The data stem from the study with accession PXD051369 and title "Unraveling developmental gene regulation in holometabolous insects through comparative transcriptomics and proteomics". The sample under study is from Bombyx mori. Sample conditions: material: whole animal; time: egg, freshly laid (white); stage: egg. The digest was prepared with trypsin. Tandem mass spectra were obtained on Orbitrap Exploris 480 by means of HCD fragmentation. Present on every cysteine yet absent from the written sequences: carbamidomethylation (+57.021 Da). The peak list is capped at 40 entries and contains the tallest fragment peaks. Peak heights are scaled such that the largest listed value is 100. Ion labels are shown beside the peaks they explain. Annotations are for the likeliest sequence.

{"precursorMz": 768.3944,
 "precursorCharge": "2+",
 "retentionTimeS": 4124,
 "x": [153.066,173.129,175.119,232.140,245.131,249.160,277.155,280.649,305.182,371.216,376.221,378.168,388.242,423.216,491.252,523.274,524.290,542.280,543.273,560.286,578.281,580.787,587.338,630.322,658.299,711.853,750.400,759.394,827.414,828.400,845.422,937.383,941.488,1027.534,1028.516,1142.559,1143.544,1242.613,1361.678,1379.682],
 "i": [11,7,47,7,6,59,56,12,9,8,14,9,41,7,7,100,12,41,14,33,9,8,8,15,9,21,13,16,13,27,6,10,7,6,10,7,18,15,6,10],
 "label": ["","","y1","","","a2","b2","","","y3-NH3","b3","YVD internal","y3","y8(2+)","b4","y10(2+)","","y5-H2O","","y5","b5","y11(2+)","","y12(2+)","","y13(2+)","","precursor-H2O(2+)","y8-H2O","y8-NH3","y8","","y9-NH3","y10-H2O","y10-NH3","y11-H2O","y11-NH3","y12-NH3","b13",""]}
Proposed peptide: IYVDSIGLDGDGRR
Chance of being right: 0.99
Could also be: n/a
Molecular formula: C65H106N20O23
Calculated mass: 1534.7740 Da
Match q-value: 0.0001
Precursor neutral mass: 1534.774 Da
Order not fixed by the main ion series: G7-D9, G10-D11, G12-R13